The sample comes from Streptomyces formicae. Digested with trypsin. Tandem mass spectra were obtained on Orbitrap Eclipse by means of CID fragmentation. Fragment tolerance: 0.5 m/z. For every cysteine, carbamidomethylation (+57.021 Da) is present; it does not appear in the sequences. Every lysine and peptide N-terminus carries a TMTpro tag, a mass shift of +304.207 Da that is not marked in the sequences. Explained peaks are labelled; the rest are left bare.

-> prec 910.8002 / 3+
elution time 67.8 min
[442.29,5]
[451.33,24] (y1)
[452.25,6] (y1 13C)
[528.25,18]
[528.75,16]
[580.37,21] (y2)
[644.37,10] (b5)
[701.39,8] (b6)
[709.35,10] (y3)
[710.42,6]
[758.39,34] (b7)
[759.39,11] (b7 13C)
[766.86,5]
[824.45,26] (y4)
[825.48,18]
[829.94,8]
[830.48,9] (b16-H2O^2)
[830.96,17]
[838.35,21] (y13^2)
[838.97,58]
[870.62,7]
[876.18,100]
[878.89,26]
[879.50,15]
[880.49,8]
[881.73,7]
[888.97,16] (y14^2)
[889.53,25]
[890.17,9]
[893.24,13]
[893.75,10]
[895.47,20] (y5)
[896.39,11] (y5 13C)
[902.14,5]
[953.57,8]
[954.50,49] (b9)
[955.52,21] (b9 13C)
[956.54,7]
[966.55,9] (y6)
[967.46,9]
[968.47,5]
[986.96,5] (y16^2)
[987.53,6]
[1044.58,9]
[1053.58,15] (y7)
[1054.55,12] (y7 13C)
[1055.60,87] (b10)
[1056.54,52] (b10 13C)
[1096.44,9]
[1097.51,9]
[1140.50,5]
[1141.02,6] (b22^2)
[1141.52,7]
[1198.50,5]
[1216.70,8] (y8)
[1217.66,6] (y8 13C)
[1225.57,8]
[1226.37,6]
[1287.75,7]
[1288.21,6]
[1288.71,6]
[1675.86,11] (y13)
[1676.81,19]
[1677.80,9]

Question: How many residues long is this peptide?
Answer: Residues: 23.

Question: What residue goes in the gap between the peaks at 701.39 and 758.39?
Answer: The gap comes to 57.00. The residue that fits is glycine (G), residue mass 57.02.

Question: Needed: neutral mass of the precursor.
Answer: 2729.379 Da [(m/z − 1.00728) × 3].

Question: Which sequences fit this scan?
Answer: GGGPAGGPVTPGGFTYSAADEEK
Confidence in the match: almost certain

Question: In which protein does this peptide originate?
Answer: Putative membrane protein (KY5_3025c, A0A291Q993), residues 50 to 72.